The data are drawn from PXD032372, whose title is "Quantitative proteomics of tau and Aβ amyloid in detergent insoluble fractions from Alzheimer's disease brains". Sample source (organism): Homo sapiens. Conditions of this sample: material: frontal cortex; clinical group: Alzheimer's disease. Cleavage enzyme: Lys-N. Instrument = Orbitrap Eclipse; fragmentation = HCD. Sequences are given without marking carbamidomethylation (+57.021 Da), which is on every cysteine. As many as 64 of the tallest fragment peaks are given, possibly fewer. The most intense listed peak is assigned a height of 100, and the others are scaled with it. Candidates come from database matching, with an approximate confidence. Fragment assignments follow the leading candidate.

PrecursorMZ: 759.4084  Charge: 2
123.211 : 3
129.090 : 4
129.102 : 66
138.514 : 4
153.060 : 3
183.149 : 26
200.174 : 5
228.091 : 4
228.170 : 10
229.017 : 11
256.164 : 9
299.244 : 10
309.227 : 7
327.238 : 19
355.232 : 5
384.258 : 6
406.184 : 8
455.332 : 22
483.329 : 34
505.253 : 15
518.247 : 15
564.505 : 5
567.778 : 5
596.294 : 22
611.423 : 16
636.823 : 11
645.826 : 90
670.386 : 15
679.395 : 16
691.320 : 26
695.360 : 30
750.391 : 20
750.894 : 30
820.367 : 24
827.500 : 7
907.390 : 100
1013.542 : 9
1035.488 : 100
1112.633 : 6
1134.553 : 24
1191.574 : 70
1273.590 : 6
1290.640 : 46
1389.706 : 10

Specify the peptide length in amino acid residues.
It has 14 residues.

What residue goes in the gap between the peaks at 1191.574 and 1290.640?
Spacing 99.066 -> valine (V), residue mass 99.068.

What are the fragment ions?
{"y3": 406.184, "y4": 505.253, "y6": 691.320, "y7": 820.367, "y8": 907.390, "y9": 1035.488, "y9^2": 518.247, "y10": 1134.553, "y10^2": 567.778, "y11": 1191.574, "y11^2": 596.294, "y12": 1290.640, "y12^2": 645.826, "y13": 1389.706, "y13^2": 695.360, "b2": 228.170, "b3": 327.238, "b4": 384.258, "b5": 483.329, "b6": 611.423, "b8": 827.500, "b11": 1112.633, "b13^2": 670.386, "y12-H2O^2": 636.823, "b3-H2O": 309.227, "a2": 200.174, "a3": 299.244, "a5": 455.332, "prec-NH3^2": 750.894, "VVG internal": 256.164, "VVGV internal": 355.232}

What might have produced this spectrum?
  KVVGVKSEGEVARC 99%

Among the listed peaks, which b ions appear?
b2, b3, b4, b5, b6, b8, b11 and b13.

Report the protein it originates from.
Rab GDP dissociation inhibitor alpha (GDI1, P31150), residues 264 to 277.

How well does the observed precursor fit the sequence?
The m/z calculates to 759.4089, so the error is -0.6 ppm.

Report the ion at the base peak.
Peak at m/z 907.390, assigned y8: the last 8 residues (SEGEVARC), charge 1+.